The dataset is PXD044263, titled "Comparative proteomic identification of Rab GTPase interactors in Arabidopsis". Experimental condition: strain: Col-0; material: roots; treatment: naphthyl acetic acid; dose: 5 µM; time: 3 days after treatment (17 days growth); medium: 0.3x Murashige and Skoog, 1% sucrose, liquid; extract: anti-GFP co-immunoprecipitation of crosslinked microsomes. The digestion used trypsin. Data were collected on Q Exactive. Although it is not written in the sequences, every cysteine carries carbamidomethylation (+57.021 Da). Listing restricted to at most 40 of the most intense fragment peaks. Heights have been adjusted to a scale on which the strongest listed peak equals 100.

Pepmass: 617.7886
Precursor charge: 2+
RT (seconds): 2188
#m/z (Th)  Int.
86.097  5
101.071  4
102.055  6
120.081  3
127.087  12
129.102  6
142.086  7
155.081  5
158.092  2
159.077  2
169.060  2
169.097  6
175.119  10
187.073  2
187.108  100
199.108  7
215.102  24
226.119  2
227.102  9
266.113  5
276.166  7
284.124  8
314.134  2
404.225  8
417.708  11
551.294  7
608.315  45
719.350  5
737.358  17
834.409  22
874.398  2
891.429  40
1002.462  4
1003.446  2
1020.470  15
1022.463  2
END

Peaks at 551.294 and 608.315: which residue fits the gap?
A gap of 57.021 fits glycine (G), residue mass 57.021.

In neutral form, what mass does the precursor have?
Evaluating 2 × (m/z − 1.00728) gives 1233.563 Da.

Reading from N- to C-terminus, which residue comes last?
Arginine, i.e. R.

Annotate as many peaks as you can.
187.108 a2, 608.315 y5, 891.429 y8, 215.102 b2, 834.409 y7, 737.358 y6, 1020.470 y9, 127.087 GP-CO internal, 417.708 y7^2+, 175.119 y1, 227.102 PE internal, 284.124 EGP internal, 404.225 y3, 551.294 y4, 199.108 PE-CO internal, 276.166 y2, 102.055 immonium E, 155.081 GP internal, 719.350 y6-H2O, 266.113 EGP-H2O internal, 1002.462 y9-H2O, 101.071 immonium Q, 120.081 immonium F, 874.398 y8-NH3, 1003.446 y9-NH3, 158.092 y1-NH3

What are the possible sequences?
- DVEGPEGFQTR (confident, 99%)

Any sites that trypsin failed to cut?
No.